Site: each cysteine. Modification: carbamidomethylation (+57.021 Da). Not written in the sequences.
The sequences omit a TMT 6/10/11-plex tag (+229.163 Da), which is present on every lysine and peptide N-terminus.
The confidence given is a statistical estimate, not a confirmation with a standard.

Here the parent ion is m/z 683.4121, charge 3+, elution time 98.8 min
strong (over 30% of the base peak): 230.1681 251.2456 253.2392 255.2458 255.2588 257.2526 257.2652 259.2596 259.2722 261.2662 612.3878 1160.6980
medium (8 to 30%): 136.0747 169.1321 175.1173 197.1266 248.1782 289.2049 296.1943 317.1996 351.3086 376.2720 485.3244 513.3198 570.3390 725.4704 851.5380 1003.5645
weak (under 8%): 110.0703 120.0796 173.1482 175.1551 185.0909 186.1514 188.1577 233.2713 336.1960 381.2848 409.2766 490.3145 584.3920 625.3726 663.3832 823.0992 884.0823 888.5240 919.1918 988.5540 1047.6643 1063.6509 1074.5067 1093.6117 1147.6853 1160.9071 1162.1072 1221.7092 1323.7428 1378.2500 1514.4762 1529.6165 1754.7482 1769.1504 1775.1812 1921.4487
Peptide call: SPVVIYPTDKNK - confident, 99%
PTMs: only the fixed ones
Mass error: -6.9 ppm
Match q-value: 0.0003
Source protein: acid phosphatase (MGAL_10B093850, A0A8B6HBX2)
Residues: 230-241
Order not fixed by the main ion series: P2-V3, T8-K10
Annotation:
136.0747 → imm(Y)
230.1681 → cleaved tag
289.2049 → a1
317.1996 → b1
376.2720 → y1
485.3244 → a3
490.3145 → y2
513.3198 → b3
584.3920 → a4
612.3878 → b4
725.4704 → b5
888.5240 → b6
1063.6509 → y5
1160.6980 → y6
1323.7428 → y7

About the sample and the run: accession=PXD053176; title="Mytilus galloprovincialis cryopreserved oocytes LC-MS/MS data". Sample organism: Mytilus galloprovincialis. Sample conditions: material: oocytes; multiplexed conditions: seawater control, DMSO 1.5 M, ethylene glycol 1.5 M, each cryoprotectant with flash freezing or monitored slow freezing; fraction: 7. The protease here was trypsin. The data come from LTQ Orbitrap Elite.